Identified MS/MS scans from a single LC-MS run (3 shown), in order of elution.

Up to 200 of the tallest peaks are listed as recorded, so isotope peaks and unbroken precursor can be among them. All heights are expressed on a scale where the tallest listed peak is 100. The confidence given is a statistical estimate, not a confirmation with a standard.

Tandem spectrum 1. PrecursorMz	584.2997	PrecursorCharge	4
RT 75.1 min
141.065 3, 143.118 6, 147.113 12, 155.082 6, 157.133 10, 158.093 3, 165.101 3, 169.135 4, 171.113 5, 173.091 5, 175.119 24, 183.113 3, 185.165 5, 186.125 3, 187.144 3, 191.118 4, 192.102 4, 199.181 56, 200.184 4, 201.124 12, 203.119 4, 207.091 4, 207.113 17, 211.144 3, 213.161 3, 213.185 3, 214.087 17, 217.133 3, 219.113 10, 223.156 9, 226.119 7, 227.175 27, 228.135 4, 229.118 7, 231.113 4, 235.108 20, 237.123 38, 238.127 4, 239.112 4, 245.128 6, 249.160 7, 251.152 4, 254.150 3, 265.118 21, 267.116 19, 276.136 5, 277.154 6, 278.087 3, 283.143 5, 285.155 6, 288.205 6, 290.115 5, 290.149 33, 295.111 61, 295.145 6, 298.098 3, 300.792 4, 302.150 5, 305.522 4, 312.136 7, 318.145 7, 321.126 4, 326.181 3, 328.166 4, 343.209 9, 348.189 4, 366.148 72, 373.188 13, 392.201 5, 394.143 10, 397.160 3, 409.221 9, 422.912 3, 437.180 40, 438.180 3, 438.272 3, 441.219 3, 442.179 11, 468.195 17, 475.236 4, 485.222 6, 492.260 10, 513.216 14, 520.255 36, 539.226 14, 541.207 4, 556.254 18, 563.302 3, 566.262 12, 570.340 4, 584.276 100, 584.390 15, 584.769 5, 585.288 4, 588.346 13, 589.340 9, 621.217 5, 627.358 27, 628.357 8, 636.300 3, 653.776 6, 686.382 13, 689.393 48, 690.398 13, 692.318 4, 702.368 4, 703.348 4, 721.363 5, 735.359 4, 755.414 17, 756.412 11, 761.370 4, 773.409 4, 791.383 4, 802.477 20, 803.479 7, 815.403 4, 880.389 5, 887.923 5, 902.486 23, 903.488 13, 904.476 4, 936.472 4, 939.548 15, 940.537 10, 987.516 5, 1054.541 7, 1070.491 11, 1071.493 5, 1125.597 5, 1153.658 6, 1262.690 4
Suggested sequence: LLYAVNTHC(cam)HADHITGSGVLR
Match confidence: very likely, 90%
Formula: C101H160N32O30S
Theoretical neutral mass: 2333.1699 Da
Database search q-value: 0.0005
Peaks accounted for:
158.093,y1-NH3
175.119,y1
199.181,a2
200.184,a2 isotope
227.175,b2
288.205,y2
563.302,y11++
570.340,y6-H2O
588.346,y6
689.393,y7
690.398,y7 isotope
703.348,y19+++
802.477,y8
803.479,y8 isotope
887.923,y16++
1125.597,y11

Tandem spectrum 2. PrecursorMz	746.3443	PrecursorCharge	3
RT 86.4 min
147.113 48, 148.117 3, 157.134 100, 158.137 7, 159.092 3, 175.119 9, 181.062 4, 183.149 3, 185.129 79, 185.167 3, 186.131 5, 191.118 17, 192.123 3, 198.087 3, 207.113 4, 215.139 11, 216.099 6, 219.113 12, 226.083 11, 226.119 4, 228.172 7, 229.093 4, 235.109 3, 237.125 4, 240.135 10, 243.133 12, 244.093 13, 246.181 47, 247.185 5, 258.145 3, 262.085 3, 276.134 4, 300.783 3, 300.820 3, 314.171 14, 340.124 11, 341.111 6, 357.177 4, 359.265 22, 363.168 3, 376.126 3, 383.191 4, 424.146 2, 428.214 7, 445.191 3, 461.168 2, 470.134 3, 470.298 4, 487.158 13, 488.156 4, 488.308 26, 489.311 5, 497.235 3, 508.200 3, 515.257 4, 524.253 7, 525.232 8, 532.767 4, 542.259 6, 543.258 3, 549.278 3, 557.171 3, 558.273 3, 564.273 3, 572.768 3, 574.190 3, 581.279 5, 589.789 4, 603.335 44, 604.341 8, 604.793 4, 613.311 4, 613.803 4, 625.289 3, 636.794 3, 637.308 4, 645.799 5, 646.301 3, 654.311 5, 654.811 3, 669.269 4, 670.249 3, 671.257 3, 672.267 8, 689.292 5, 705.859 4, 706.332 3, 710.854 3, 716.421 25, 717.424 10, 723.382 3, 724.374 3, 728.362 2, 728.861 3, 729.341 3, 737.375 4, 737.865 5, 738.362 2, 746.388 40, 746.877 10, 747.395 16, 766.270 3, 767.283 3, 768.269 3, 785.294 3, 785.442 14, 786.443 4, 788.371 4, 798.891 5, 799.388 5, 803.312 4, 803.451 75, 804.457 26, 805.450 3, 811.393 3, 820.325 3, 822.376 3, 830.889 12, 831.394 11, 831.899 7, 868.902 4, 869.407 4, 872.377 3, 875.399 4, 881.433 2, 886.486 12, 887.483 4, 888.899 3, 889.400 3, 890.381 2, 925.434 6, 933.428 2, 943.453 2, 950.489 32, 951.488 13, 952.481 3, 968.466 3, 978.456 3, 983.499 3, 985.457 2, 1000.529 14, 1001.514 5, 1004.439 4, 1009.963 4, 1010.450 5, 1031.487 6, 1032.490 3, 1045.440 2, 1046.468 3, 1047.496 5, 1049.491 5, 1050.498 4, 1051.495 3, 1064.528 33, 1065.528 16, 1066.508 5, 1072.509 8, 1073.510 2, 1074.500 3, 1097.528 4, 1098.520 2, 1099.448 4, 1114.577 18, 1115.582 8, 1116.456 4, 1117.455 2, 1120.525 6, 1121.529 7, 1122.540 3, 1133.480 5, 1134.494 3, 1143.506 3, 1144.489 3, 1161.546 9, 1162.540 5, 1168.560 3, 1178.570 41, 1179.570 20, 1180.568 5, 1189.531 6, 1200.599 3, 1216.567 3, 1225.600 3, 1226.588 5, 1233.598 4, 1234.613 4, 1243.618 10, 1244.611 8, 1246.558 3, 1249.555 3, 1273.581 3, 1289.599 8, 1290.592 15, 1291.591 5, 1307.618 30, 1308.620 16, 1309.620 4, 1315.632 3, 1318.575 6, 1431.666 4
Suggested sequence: FAGSVDPTM(ox)DKFNSSIAYDR
Match confidence: very likely, 90%
Formula: C97H145N25O34S
Theoretical neutral mass: 2236.0106 Da
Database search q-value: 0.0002
Peaks accounted for:
175.119,y1
191.118,a2
192.123,a2 isotope
219.113,b2
276.134,b3
363.168,b4
524.253,y4
724.374,y6
798.891,y14-CH4SO++
799.388,y14-CH4SO++ isotope
811.393,y7
822.376,y14-NH3++
830.889,y14++
831.394,y14++ isotope
831.899,y14++ 2nd isotope
925.434,y8
1009.963,y18++
1072.509,y9
1073.510,y9 isotope
1200.599,y10
1315.632,y11
Further peaks fit a co-eluting peptide: ALENNM(ox)SLDEIVK/2 at m/z 746.37, with y1 147.113, b2 185.129, y2 246.181, b3 314.171, y3 359.265, b4 428.214, y4 488.308, b5 542.259, y5 603.335, b6 689.292, y6 716.421, y7 803.451, y8 950.489, b9 1004.439, y9 1064.528, b10 1133.480, y10 1178.570, b11 1246.558, y11 1307.618

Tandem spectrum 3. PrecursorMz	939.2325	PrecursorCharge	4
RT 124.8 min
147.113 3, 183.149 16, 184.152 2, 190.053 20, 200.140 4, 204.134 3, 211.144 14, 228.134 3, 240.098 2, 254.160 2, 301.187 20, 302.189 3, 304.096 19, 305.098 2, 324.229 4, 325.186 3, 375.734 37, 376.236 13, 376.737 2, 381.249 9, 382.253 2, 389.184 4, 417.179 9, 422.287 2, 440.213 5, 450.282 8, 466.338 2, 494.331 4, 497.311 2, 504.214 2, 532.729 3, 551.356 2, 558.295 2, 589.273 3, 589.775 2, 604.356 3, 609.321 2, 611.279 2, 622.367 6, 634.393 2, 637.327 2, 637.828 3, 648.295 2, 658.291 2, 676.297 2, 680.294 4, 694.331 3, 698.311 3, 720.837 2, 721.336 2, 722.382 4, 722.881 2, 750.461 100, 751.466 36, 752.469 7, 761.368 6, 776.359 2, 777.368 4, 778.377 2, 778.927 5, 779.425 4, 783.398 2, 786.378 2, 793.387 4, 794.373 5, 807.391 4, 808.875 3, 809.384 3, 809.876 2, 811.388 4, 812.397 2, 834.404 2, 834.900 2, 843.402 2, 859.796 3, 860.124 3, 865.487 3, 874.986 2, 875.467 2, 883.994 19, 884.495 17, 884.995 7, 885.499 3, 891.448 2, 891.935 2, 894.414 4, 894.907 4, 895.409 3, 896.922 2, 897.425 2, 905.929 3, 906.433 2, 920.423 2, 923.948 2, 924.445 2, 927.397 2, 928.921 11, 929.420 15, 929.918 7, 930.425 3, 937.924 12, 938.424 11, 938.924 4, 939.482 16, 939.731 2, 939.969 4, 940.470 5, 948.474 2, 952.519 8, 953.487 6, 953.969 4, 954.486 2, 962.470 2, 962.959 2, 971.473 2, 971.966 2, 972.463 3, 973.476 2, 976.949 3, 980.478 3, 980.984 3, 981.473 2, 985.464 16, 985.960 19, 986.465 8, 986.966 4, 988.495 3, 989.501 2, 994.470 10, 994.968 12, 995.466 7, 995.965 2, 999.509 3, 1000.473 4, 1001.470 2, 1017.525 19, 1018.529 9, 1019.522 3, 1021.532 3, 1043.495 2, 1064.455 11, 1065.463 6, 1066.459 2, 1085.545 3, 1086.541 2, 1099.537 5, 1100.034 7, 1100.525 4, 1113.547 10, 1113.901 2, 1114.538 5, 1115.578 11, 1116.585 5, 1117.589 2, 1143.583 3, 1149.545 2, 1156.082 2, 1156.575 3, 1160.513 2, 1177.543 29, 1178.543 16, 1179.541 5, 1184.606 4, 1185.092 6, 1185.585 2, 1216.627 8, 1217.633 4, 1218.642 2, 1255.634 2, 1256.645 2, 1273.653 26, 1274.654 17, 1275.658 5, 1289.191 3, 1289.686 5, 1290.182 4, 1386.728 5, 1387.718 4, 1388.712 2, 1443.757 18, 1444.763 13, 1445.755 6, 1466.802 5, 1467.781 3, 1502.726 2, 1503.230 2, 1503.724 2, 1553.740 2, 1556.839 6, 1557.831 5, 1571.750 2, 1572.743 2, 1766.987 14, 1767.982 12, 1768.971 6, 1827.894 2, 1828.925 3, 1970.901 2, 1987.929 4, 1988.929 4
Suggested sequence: (ac)-M(ox)NLSTANHHIPLNDGNSIPIIGLGTYSDPRPVPGK
Match confidence: near certain, 99%
Formula: C164H261N47O52S
Theoretical neutral mass: 3752.8944 Da
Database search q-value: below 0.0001
Peaks accounted for:
147.113,y1
183.149,IP-CO internal
184.152,IP-CO internal isotope
190.053,b1
200.140,NL-CO internal
204.134,y2
211.144,IP internal
228.134,NL internal
240.098,b2-CH4SO
254.160,PR internal
301.187,y3
302.189,y3 isotope
304.096,b2
305.098,b2 isotope
324.229,IPL internal
325.186,PLN internal
375.734,y7++
376.236,y7++ isotope
376.737,y7++ 2nd isotope
381.249,PIIG internal
382.253,PIIG internal isotope
389.184,a3
417.179,b3
440.213,b4-CH4SO
450.282,PRPV internal
494.331,PIIGL internal
497.311,y5
504.214,b4
532.729,b9++
551.356,PIIGLG internal
558.295,y10++
589.273,b10++
589.775,b10++ isotope
604.356,PRPVPG internal
611.279,PLNDGN internal
637.327,y12++
637.828,y12++ isotope
658.291,b6-H2O
676.297,b6
722.382,y14++
722.881,y14++ isotope
750.461,y7
751.466,y7 isotope
752.469,y7 2nd isotope
778.927,y15++
779.425,y15++ isotope
808.875,b14++
859.796,y25+++
860.124,y25+++ isotope
865.487,y8
874.986,y17-H2O++
883.994,y17++
884.495,y17++ isotope
884.995,y17++ 2nd isotope
885.499,y17++ 3rd isotope
894.414,b16++
927.397,b8
928.921,b17-H2O++
929.420,b17-NH3++
929.918,b17-NH3++ isotope
930.425,b17-NH3++ 2nd isotope
952.519,y9
985.464,b18-H2O++
985.960,b18-H2O++ isotope
986.465,b18-H2O++ 2nd isotope
986.966,b18-H2O++ 3rd isotope
994.470,b18++
994.968,b18++ isotope
995.466,b18++ 2nd isotope
995.965,b18++ 3rd isotope
1064.455,b9
1065.463,b9 isotope
1066.459,b9 2nd isotope
1099.537,b20++
1100.034,b20++ isotope
1113.547,b10-CH4SO
1115.578,y10
1116.585,y10 isotope
1117.589,y10 2nd isotope
1149.545,a10
1156.082,b21++
1156.575,b21++ isotope
1160.513,b10-NH3
1177.543,b10
1178.543,b10 isotope
1179.541,b10 2nd isotope
1216.627,y11
1217.633,y11 isotope
1218.642,y11 2nd isotope
1255.634,y12-H2O
1256.645,y12-H2O isotope
1273.653,y12
1274.654,y12 isotope
1275.658,y12 2nd isotope
1289.191,y25++
1289.686,y25++ isotope
1290.182,y25++ 2nd isotope
1386.728,y13
1443.757,y14
1444.763,y14 isotope
1445.755,y14 2nd isotope
1502.726,b28++
1503.230,b28++ isotope
1503.724,b28++ 2nd isotope
1556.839,y15
1557.831,y15 isotope
1766.987,y17
1767.982,y17 isotope
1768.971,y17 2nd isotope
1970.901,b18-NH3
1987.929,b18
1988.929,b18 isotope

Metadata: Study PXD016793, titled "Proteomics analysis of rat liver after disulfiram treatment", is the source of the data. Organism(s): Rattus norvegicus. Sample conditions: strain: Sprague-Dawley; material: liver; treatment: disulfiram; dose: 100 mg/kg body weight; medium: standard diet; time: 12 weeks. Digestion: trypsin. How were the spectra acquired? On Q Exactive, using HCD.